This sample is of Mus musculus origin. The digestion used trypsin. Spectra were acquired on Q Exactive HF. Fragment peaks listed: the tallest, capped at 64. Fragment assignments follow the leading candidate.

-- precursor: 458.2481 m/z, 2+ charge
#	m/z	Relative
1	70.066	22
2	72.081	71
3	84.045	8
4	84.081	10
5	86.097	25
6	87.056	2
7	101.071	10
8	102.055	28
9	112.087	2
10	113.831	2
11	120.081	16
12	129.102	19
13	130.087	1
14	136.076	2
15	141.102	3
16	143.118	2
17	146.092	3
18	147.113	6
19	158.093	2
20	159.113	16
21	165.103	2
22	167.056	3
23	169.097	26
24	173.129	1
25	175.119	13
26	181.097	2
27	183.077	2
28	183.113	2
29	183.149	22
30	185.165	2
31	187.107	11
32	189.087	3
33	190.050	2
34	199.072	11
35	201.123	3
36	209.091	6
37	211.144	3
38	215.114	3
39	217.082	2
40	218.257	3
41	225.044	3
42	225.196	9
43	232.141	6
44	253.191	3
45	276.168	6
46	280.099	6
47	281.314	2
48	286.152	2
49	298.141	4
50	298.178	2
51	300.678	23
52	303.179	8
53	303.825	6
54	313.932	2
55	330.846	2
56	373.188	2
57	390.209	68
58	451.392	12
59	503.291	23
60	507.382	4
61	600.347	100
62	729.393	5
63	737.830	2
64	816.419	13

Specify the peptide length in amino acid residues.
Residues: 9.

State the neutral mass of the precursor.
Using (m/z − 1.00728) × 2, the mass is 914.482 Da.

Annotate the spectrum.
70.066 = imm P; 72.081 = imm V; 84.045 = imm E-H2O; 86.097 = imm L/I; 102.055 = imm E; 112.087 = imm R-NH3; 158.093 = y1-NH3; 159.113 = a2; 169.097 = b2-H2O; 173.129 = internal IS-CO; 175.119 = y1; 183.113 = internal IS-H2O; 183.149 = internal PI-CO; 187.107 = b2; 189.087 = internal SE-CO; 199.072 = internal SE-H2O; 201.123 = internal IS; 211.144 = internal PI; 215.114 = y2-NH3; 217.082 = internal SE; 232.141 = y2; 286.152 = y3-NH3; 298.141 = b3-H2O; 298.178 = internal PIS; 300.678 = y6^2+; 303.179 = y3; 373.188 = y4-NH3; 390.209 = y4; 503.291 = y5; 600.347 = y6; 729.393 = y7; 816.419 = y8

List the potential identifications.
VSEPISAGR
Posterior probability: 0.99

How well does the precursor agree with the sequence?
The theoretical value, m/z 458.2483, yields a relative error of -0.5 ppm.

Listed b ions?
b2.